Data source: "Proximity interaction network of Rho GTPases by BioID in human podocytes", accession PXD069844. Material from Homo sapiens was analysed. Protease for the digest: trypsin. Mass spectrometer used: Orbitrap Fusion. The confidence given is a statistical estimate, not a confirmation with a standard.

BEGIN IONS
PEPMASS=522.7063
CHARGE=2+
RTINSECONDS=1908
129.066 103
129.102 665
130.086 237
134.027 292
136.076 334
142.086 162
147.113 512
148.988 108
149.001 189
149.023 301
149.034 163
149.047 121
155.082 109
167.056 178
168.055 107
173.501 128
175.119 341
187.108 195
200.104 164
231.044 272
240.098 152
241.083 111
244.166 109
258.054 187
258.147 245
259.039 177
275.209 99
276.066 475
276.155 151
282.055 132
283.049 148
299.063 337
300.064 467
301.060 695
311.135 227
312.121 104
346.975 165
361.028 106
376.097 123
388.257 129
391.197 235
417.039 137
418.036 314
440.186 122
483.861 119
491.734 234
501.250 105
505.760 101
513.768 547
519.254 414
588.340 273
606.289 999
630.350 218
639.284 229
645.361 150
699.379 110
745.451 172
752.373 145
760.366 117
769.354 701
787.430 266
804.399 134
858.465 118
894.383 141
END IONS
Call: C[Carboxymethyl]NYSQSER - 99%
Chemical formula: C40H61N13O18S
Monoisotopic mass: 1043.3978 Da
Error: +0.2 ppm
Intensity explained: 28%
Bonds covered: 5 of 7
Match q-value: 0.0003
Protein match: Zinc finger CCCH-type antiviral protein 1 (ZC3HAV1, Q7Z2W4)
Location: 96-103
Protein's organism: Homo sapiens
Measured neutral mass: 1043.398 Da
Residues whose order the peaks leave open: C1-N2, S6-E7
Ion assignments:
* 134.027 = a1
* 136.076 = imm. Y
* 175.119 = y1
* 258.054 = b2-H2O
* 259.039 = b2-NH3
* 276.066 = b2
* 391.197 = y3
* 501.250 = y4-H2O
* 519.254 = y4
* 606.289 = y5
* 769.354 = y6